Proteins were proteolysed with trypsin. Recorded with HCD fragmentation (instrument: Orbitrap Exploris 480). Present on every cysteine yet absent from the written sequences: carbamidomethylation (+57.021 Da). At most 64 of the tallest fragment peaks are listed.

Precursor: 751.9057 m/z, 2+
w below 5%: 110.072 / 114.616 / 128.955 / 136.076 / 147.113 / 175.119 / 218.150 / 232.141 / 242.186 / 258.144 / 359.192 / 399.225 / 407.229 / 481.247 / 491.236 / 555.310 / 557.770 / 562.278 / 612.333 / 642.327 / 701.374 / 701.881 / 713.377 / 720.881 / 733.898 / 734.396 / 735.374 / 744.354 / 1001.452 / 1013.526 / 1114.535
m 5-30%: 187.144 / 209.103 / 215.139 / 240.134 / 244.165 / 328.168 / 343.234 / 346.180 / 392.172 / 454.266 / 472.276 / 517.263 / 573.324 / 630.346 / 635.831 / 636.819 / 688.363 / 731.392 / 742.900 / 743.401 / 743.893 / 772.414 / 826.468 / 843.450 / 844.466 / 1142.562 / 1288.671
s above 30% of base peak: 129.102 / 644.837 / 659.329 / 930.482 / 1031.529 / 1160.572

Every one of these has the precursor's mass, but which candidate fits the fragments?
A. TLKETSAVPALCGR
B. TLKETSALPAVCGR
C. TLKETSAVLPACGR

B, peptide TLKETSALPAVCGR. b and y ions matched: 16 for A, 19 for B and 16 for C.

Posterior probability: 99%
Assigned peaks: y1+ = 175.119; a2+ = 187.144; b2+ = 215.139; y2+ = 232.141; internal KE-H2O = 240.134; internal LK = 242.186; internal KE = 258.144; b3+ = 343.234; internal KET = 359.192; y3+ = 392.172; b4-H2O+ = 454.266; b4+ = 472.276; y4+ = 491.236; b5-H2O+ = 555.310; y5+ = 562.278; b5+ = 573.324; y12-H2O++ = 635.831; y12++ = 644.837; y6+ = 659.329; y13++ = 701.374; y13++ M+1 = 701.881; b7-H2O+ = 713.377; b7+ = 731.392; p-H2O++ = 742.900; p-H2O++ M+1 = 743.401; y7+ = 772.414; b8-H2O+ = 826.468; y8+ = 843.450; y9+ = 930.482; y10-H2O+ = 1013.526; y10+ = 1031.529; y11-H2O+ = 1142.562; y11+ = 1160.572; y12+ = 1288.671